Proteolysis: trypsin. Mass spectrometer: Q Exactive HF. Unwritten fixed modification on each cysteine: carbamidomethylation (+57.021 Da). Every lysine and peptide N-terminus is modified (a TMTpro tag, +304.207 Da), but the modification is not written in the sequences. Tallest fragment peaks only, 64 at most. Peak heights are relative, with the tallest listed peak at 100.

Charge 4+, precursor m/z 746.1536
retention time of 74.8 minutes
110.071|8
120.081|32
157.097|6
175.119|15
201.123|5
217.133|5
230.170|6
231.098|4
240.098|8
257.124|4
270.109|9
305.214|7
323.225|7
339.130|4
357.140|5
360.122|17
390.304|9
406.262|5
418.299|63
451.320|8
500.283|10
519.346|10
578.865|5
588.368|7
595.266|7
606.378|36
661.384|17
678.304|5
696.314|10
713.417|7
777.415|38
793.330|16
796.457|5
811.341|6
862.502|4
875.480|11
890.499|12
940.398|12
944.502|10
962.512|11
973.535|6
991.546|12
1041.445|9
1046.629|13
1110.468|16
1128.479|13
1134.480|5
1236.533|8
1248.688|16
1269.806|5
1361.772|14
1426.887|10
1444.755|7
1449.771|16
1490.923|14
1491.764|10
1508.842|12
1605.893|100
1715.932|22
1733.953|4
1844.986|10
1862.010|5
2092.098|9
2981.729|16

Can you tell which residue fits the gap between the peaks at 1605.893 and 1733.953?
Gap 128.060: glutamine (Q), residue mass 128.059.

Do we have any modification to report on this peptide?
Yep: oxidation on M3.

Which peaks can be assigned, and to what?
y1 +R at 175.119, y4 +PLD at 500.283, y6 +NK at 1046.629, y8 +SD at 1248.688, y9 +L at 1361.772, y10 +F at 1508.842, y11 +P at 1605.893, y12 +Q at 1733.953, y13 +Q at 1862.010, y15 +TE at 2092.098, b1 +I at 418.299, b4 +PM[Oxidation]D at 777.415, b5 +I at 890.499, b6 +T at 991.546, y13-NH3 at 1844.986, b4-CH4SO at 713.417, b6-H2O at 973.535, a1 at 390.304, a5 at 862.502, internal LS at 201.123, internal TE at 231.098, internal QQ at 257.124, internal PM[Oxidation]D at 360.122, F immonium at 120.081, whole tag at 305.214

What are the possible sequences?
IPM[Oxidation]DITEQQPFLSDNKPLDR [high]

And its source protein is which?
Electrogenic sodium bicarbonate cotransporter 1 (Slc4a4, Q9JI66), residues 1047 to 1066.

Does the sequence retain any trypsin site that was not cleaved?
The peptide contains none.